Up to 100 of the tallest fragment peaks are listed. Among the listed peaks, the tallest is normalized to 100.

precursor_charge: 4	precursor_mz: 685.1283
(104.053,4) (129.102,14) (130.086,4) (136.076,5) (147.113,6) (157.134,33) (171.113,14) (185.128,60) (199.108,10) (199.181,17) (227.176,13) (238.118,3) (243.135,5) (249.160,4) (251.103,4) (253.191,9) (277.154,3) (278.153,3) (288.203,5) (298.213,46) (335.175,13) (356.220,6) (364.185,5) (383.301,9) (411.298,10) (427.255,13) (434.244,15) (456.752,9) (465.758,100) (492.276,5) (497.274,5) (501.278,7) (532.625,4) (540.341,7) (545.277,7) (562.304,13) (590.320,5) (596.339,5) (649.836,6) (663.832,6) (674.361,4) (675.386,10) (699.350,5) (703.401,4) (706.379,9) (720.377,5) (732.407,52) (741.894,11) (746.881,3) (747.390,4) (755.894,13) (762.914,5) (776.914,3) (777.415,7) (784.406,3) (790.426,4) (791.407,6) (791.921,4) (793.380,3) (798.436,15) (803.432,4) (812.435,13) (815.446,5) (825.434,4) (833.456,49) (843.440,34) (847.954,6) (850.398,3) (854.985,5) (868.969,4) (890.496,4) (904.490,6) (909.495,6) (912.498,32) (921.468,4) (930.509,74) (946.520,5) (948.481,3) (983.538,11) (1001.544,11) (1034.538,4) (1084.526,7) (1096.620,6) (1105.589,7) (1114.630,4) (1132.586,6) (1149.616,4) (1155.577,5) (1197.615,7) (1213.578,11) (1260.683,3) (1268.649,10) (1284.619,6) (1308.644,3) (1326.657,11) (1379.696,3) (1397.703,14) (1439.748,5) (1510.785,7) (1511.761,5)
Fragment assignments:
mz,ion
147.113,y1
278.153,y2
335.175,y3
434.244,y4
562.304,y5
675.386,y6
732.407,y7
833.456,y8
930.509,y9
465.758,y9++
1001.544,y10
501.278,y10++
1114.630,y11
185.128,b2
298.213,b3
411.298,b4
540.341,b5
703.401,b6
946.520,b8
1132.586,b10
1260.683,b11
674.361,b12++
1510.785,b13
755.894,b13++
812.435,b14++
868.969,b15++
904.490,b16++
129.102,y1-H2O
130.086,y1-NH3
545.277,y5-NH3
815.446,y8-H2O
912.498,y9-H2O
456.752,y9-H2O++
983.538,y10-H2O
492.276,y10-H2O++
1096.620,y11-H2O
746.881,b13-H2O++
803.432,b14-H2O++
157.134,a2
383.301,a4
171.113,internal-GL
199.108,internal-PT
199.181,internal-LI-CO
227.176,internal-LI
243.135,internal-IE
249.160,internal-YI-CO
251.103,internal-SY
277.154,internal-YI
356.220,internal-LIE
364.185,internal-SYI
427.255,internal-ALIE
497.274,internal-PTGLQ
596.339,internal-PTGLQV
104.053,immonium M
136.076,immonium Y
Peptide call: IALIEYKDGEKSYILAPTGLQVGMK
Assignment confidence: 99%
Mods: none | Monoisotopic mass: 2736.4772 Da | Share of listed intensity explained: 73% | From protein: Large ribosomal subunit protein uL2 (rplB, B2UMT7) | Protein's organism: Akkermansia muciniphila | Residues the ladder does not order: I1-A2, K7-D8, G9-E10

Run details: Taxon: Akkermansia muciniphila ATCC BAA-835. Experimental condition: strain: MucT (ATCC BAA-835); material: cells; medium: basal medium; treatment: vehicle control; time: 21 h. Proteins were digested with trypsin. Fragmentation by HCD; spectra measured on Orbitrap Exploris 480.